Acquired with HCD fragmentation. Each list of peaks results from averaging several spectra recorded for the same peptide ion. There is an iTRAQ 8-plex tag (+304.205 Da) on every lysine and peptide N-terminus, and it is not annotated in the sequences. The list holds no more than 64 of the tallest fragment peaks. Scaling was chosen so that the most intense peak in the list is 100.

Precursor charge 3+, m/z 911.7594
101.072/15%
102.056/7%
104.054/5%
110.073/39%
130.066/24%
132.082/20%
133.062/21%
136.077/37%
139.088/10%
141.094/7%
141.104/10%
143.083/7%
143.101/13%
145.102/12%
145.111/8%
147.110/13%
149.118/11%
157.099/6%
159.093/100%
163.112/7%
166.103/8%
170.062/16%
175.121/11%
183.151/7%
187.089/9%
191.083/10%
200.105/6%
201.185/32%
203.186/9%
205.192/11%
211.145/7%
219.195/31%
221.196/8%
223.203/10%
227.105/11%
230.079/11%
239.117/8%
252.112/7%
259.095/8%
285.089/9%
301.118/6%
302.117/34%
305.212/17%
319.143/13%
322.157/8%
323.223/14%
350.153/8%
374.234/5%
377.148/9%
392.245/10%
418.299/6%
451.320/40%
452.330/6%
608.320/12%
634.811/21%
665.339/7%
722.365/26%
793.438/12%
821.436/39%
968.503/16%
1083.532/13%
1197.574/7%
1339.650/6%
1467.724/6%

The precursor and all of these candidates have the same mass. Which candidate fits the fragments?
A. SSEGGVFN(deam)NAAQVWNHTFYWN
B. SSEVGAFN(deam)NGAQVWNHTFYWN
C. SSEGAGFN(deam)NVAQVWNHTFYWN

(A)
Matched b and y ion counts: 12 for A, 6 for B and 7 for C.

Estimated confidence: 0.90
Also possible: SSEGGVFNN(deam)AAQVWNHTFYWN, 0.05
What each peak is for the leading candidate: 101.072 is imm Q, 102.056 is imm E, 110.073 is imm H, 133.062 is y1, 136.077 is imm Y, 143.083 is internal AA, 157.099 is internal GV, 159.093 is imm W, 200.105 is internal AQ, 230.079 is internal N(deam)N, 239.117 is internal HT, 252.112 is internal NH, 301.118 is internal N(deam)NA, 302.117 is y2-NH3, 305.212 is intact tag, 319.143 is y2, 322.157 is internal YW-CO, 350.153 is internal YW, 377.148 is internal FN(deam)N, 392.245 is b1, 608.320 is b3, 665.339 is b4, 722.365 is b5, 793.438 is a6, 821.436 is b6, 968.503 is b7, 1083.532 is b8, 1197.574 is b9, 1339.650 is b11, 1467.724 is b12